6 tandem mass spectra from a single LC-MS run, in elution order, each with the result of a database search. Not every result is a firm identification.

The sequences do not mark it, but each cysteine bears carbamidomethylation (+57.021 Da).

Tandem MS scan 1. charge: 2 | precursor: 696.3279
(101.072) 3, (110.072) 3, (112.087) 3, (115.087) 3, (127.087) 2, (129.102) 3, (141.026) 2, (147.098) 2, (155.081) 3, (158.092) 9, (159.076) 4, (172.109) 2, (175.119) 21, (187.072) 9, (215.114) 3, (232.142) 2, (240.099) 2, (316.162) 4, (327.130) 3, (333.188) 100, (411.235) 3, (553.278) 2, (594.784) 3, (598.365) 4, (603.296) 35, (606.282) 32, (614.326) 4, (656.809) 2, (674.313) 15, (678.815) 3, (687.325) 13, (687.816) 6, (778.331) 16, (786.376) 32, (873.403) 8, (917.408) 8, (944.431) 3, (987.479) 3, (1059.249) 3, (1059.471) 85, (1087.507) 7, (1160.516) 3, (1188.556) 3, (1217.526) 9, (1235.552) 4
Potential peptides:
* GETGLRGDTGN(deam)TGR (prob. 99%)
Formula: C53H90N20O24 | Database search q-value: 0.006
Assignments:
y3 333.188
b11 1059.471
y12²⁺ 603.296
b8 786.376
y6 606.282
y1 175.119
y8 778.331
precursor-H2O²⁺ 687.325
y1-NH3 158.092
b13 1217.526
b2 187.072
y9-NH3 917.408
y11-NH3 1087.507
precursor-NH3²⁺ 687.816
y3-NH3 316.162
a2 159.076
b6 614.326
y2-NH3 215.114
b10 944.431
y12-NH3²⁺ 594.784
b12 1160.516
imm(R-NH3) 112.087
b4-H2O 327.130
y12-NH3 1188.556
y2 232.142

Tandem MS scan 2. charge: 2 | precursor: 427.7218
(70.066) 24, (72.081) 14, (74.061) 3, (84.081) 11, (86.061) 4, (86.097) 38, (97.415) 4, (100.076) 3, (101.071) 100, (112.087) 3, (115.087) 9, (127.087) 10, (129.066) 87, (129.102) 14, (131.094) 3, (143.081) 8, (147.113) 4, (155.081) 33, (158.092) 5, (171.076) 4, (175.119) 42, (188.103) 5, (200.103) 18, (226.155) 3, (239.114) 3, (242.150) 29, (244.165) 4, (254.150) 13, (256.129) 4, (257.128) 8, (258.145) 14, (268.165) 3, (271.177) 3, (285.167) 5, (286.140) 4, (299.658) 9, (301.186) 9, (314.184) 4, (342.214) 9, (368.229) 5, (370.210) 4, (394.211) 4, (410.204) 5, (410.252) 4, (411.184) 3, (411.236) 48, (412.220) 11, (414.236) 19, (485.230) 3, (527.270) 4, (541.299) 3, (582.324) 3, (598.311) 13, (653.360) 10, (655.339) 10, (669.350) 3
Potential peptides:
* QAGLDTHL (prob. 25%)
Assignments:
a1 101.071
imm(L/I) 86.097
int AGL 242.150
b2 200.103
y5 598.311
y6 655.339
a4 342.214
y5²⁺ 299.658
b3 257.128
b4 370.210
int GLD 286.140
b3-H2O 239.114
b5 485.230
imm(T) 74.061

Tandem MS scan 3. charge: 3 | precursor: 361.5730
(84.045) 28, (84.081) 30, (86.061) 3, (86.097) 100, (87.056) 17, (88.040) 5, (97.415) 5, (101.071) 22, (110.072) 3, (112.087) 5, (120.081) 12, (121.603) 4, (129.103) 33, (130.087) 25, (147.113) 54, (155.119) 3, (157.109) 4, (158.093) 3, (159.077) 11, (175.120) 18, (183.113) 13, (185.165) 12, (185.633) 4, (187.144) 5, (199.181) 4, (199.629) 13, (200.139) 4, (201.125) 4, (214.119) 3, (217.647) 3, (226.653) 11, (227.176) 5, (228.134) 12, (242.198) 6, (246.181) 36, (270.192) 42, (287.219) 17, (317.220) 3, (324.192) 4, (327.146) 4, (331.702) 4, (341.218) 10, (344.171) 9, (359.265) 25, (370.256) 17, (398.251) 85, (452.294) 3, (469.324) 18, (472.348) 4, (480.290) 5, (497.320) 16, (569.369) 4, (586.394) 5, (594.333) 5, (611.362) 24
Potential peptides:
* RLQVNILVK (prob. 99%)
Formula: C49H91N15O12 | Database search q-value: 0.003
Assignments:
imm(L/I) 86.097
b3 398.251
y1 147.113
b2 270.192
y2 246.181
y1-H2O 129.103
imm(K-NH3) 84.081
imm(Q-NH3) 84.045
y3 359.265
y1-NH3 130.087
b5 611.362
imm(Q) 101.071
a4 469.324
imm(N) 87.056
a3 370.256
b4 497.320
b3²⁺ 199.629
int QV 228.134
int LQV 341.218
a2 242.198
imm(R-NH3) 112.087
y5 586.394
b5-NH3 594.333
int IL 227.176
b4-NH3 480.290
int QV-CO 200.139
y5-NH3 569.369
int IL-CO 199.181
y4 472.348
int VN 214.119

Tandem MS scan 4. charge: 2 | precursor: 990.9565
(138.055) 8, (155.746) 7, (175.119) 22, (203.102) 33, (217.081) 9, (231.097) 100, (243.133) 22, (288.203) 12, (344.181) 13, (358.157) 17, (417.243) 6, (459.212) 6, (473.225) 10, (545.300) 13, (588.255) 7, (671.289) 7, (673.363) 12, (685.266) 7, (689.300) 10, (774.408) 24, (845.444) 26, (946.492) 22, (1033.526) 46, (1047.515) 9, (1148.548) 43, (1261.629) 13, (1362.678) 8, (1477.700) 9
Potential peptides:
* CDQVESWMVARENSLR isolated at M+1 (prob. 85%)
Formula: C81H130N26O28S2 | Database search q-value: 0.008
Assignments:
y7 845.444
y6 774.408
y1 175.119
y10 1261.629
y2 288.203
y12 1477.700

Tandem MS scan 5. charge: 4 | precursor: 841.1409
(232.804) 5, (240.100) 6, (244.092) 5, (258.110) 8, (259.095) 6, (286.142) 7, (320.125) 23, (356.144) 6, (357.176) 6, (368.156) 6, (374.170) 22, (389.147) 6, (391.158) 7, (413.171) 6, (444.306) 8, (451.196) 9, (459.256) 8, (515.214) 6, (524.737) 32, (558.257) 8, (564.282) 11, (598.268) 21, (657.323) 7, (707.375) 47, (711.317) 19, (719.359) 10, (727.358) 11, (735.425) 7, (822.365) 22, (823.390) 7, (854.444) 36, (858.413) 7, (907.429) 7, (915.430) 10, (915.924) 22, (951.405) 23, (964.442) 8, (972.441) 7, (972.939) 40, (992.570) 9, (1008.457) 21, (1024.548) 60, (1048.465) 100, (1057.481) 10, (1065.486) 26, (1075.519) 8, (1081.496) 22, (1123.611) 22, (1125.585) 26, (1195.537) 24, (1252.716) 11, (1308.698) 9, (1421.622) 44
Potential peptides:
* VEQQEEILRPDTTDQGTPEFPEEELCSGK (prob. 90%)
Formula: C141H221N37O56S | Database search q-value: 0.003
Assignments:
y9 1048.465
y12 1421.622
y9²⁺ 524.737
b9 1125.585
y10 1195.537
y8 951.405
int PEF 374.170
y7 822.365
y10²⁺ 598.268
y12²⁺ 711.317
y5 564.282
y4 451.196
b3 357.176
int PEE 356.144

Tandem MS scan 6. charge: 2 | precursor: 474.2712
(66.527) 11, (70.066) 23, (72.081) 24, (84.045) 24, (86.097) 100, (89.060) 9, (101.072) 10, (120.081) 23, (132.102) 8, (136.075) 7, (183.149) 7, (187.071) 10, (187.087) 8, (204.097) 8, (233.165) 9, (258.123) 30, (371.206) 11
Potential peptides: no reliable match

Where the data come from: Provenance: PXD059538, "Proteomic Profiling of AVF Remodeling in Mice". The biological material was derived from Mus musculus. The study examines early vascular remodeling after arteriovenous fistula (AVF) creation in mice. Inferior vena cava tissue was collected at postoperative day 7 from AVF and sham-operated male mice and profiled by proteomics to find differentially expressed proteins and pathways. Saline-perfused IVC tissue flash-frozen, lysed in RIPA buffer, homogenized on ice, enzymatically digested; LC-MS/MS on Q Exactive HF. The sample: material: inferior vena cava tissue; time: postoperative day 7. Protein digestion was performed with trypsin. Data were collected on Q Exactive HF.